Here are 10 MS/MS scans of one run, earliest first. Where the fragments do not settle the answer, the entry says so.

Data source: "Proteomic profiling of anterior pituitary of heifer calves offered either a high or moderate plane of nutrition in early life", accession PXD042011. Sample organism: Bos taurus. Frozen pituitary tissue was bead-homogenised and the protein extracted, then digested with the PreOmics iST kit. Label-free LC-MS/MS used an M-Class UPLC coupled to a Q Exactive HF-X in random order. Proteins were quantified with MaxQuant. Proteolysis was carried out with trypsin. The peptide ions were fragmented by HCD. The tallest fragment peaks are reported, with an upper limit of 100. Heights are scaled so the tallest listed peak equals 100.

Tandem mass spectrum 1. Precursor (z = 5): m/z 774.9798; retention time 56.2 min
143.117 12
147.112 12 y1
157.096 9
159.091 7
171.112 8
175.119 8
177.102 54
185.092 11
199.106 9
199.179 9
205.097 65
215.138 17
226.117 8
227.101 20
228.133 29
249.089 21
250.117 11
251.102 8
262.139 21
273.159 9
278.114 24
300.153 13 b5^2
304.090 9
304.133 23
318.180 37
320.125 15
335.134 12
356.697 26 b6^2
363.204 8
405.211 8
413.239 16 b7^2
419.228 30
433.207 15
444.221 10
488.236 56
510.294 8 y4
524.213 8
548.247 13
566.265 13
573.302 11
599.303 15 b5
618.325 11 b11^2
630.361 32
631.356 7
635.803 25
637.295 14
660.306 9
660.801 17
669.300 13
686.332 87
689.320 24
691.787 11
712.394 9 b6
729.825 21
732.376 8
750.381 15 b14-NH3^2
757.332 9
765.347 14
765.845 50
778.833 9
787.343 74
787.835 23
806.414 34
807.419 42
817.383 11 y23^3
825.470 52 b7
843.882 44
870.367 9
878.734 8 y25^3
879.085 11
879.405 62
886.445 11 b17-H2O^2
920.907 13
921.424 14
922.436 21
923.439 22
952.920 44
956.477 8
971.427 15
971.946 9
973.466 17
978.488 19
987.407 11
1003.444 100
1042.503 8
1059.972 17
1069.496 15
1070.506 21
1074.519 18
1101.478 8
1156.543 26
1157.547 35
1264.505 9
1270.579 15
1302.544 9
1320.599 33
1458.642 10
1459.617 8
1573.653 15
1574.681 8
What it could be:
1. RSFAHLLPSPEPSPEGSYVGQHSQGLGGHYADSYLK picked at isotope +2 (0.30)
2. other (0.70)

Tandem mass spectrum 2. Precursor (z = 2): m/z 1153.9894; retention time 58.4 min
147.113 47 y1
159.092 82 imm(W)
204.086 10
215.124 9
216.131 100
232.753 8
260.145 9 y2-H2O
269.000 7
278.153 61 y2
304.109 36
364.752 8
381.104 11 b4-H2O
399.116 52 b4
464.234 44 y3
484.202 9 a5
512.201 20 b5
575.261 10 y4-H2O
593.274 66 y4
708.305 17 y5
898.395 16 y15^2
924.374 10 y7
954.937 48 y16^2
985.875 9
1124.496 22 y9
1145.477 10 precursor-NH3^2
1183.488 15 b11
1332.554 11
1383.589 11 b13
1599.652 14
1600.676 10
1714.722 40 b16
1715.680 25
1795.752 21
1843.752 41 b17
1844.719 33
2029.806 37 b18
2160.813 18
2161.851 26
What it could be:
1. EN(-17.03)GDLPESSRDSLSEDEWMK (0.35)
2. other (0.65)

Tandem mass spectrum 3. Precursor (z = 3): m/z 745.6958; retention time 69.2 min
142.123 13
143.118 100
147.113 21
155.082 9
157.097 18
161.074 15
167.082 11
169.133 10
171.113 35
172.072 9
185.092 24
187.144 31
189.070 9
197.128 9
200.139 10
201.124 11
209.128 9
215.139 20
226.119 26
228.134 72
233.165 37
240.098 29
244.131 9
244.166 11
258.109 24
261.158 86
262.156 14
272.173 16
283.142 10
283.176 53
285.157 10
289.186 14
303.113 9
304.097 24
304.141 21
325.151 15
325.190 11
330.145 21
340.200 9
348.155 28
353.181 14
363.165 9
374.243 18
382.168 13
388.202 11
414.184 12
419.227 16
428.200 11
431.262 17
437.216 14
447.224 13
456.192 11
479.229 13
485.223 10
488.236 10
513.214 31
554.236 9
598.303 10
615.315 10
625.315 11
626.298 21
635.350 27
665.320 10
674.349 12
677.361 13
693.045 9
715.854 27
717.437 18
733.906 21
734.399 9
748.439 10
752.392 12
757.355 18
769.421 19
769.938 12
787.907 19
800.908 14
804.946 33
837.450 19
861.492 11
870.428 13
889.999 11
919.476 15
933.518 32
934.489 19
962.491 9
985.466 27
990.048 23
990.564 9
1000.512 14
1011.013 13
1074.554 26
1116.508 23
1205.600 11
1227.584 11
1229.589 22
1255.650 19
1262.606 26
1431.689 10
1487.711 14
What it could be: unidentified

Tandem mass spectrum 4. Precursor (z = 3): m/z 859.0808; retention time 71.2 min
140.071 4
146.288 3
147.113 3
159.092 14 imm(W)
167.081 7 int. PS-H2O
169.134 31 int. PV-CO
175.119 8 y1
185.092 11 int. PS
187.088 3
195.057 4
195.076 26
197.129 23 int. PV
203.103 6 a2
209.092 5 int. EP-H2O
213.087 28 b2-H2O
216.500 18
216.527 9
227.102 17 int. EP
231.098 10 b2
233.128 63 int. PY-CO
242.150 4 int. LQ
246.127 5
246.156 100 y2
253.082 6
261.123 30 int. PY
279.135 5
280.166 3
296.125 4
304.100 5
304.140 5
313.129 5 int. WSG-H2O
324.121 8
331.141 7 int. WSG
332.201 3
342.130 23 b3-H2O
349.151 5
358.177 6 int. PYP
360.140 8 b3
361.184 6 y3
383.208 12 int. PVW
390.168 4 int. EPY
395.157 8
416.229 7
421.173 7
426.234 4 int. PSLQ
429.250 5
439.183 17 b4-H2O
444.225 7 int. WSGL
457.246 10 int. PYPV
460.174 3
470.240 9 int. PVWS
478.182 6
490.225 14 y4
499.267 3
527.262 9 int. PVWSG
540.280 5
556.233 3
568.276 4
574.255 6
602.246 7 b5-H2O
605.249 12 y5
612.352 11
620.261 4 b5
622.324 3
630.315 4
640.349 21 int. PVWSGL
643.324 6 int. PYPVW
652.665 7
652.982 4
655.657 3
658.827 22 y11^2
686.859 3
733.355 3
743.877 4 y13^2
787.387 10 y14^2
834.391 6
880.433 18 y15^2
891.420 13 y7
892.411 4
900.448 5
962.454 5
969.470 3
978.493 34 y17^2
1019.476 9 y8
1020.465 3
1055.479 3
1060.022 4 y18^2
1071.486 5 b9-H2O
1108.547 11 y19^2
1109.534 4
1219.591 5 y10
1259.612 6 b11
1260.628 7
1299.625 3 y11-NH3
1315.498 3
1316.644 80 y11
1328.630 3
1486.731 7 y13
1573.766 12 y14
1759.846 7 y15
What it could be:
1. ETEPYPVWSGLPSLQTK(+57.02)DEDAR (0.55)
2. other (0.45)

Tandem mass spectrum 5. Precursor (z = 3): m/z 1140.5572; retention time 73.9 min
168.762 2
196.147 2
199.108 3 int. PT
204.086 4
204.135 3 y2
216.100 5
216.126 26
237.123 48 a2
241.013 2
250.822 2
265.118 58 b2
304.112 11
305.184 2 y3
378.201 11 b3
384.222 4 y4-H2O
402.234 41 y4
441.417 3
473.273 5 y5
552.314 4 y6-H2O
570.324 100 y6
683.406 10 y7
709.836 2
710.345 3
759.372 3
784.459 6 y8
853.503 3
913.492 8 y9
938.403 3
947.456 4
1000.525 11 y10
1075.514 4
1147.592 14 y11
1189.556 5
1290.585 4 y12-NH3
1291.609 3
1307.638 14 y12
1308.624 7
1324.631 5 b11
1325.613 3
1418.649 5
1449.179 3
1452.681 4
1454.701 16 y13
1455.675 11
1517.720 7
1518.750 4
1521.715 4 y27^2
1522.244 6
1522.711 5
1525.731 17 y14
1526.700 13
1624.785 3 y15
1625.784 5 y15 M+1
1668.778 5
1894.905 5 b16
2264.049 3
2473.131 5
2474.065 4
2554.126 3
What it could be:
1. TYIP(+15.99)EGQRYSIQNTQVAFC(+57.02)FSETIPAPTGK (0.65)
2. other (0.35)

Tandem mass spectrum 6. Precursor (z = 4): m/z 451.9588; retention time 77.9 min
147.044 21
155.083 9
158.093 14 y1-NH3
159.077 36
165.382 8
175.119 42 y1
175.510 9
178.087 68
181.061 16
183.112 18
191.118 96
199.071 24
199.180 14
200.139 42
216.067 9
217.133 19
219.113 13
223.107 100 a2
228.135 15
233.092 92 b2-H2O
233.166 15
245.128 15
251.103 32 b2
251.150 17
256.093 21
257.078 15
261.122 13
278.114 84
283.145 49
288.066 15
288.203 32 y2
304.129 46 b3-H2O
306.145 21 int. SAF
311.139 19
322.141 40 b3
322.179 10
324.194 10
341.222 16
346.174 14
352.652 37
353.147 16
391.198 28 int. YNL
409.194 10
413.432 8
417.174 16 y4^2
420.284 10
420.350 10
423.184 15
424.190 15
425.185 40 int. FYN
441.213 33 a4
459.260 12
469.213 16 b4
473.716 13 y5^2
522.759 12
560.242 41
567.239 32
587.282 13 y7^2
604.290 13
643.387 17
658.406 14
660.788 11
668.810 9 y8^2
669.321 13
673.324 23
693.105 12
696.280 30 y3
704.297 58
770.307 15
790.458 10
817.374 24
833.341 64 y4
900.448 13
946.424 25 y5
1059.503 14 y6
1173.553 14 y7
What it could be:
1. YSAFYNLLHC(+305.07)LR (0.90)
Chemical formula: C80H117N21O23S2 | Calculated monoisotopic mass: 1803.8073 Da

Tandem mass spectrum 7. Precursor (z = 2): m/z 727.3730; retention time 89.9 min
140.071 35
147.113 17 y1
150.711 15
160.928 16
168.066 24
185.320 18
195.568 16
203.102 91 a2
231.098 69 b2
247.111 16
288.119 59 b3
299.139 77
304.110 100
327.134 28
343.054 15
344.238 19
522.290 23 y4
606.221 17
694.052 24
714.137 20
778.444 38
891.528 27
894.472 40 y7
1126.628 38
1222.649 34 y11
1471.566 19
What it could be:
1. TEGASLSWVDFIK picked at isotope +1 (0.85)
2. other (0.15)
Chemical formula: C67H101N15O21 | Calculated monoisotopic mass: 1451.7296 Da

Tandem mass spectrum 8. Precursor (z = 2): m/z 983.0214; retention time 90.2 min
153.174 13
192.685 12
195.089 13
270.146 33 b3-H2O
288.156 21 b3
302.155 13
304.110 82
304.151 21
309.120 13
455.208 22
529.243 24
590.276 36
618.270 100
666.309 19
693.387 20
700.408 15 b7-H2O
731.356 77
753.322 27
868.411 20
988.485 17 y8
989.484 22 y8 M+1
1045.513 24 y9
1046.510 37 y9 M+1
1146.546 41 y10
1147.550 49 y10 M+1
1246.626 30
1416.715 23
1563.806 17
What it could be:
1. TSVLFGLVTGPENQFTPR picked at isotope +2 (0.60)
2. other (0.40)

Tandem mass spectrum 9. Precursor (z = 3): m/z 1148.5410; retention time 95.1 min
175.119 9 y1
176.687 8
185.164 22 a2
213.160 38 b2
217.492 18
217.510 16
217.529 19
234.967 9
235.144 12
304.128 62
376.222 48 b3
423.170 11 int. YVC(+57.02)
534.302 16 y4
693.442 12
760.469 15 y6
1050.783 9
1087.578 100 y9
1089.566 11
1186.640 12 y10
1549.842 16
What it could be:
1. LVYVC(+57.02)DPVMGDQRDGEGAMYVPDDLLPVYR picked at isotope +1 (0.60)
2. other (0.40)

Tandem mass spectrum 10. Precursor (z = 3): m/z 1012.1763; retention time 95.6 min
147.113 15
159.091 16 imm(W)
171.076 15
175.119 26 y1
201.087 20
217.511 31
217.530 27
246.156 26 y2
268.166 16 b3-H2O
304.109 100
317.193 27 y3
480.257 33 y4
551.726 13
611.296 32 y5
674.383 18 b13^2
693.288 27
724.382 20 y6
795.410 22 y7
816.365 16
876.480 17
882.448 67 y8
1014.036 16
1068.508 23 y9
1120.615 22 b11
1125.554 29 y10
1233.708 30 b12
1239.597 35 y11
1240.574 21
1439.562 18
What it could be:
1. LTAILSHSPSLLNETSENGWSALMYAAR picked at isotope +2 (0.65)
2. LTAILSHSPSLLNETSEN(+0.98)GWSALMYAAR picked at isotope +1 (0.30)
Either deamidation, or the instrument picked a heavier isotope.